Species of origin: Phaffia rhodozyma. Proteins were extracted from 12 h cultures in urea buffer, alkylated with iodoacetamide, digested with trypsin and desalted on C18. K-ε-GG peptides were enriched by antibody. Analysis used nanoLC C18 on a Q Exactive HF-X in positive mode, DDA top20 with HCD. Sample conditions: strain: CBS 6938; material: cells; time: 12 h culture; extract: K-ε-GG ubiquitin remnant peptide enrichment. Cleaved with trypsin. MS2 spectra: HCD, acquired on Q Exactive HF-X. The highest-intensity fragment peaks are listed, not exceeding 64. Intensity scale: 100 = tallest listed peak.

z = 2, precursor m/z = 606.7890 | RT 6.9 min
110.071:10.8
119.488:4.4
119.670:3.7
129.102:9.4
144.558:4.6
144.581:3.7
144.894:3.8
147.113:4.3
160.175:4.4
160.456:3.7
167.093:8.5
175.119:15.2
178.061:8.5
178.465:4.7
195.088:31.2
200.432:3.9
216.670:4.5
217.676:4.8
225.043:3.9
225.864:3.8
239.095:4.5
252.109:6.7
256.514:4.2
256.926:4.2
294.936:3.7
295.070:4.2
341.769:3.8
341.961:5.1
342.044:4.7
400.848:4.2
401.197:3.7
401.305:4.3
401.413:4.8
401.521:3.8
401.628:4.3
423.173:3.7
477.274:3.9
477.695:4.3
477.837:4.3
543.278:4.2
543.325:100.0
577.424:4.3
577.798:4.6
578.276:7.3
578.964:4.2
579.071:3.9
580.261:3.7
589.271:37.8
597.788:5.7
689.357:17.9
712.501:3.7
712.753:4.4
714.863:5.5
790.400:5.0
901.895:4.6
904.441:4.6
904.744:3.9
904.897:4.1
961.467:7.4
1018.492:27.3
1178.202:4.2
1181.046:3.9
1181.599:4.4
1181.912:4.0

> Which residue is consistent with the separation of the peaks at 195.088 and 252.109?
The separation is 57.021, consistent with glycine (G) at residue mass 57.021.

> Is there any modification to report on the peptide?
No, nothing to report.

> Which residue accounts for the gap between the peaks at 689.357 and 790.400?
Between the peaks lies a gap of 101.043, matching threonine (T), for which the residue mass is 101.048.

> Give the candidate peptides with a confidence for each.
  GHGGNTPSTQTR (0.99)

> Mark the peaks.
110.07 -> imm(H), 167.09 -> a2, 175.12 -> y1, 195.09 -> b2, 252.11 -> b3, 423.17 -> b5, 578.28 -> y11²⁺, 597.79 -> precursor-H2O²⁺, 689.36 -> y6, 790.40 -> y7, 904.44 -> y8, 961.47 -> y9, 1018.49 -> y10

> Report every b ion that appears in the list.
b2, b3 and b5.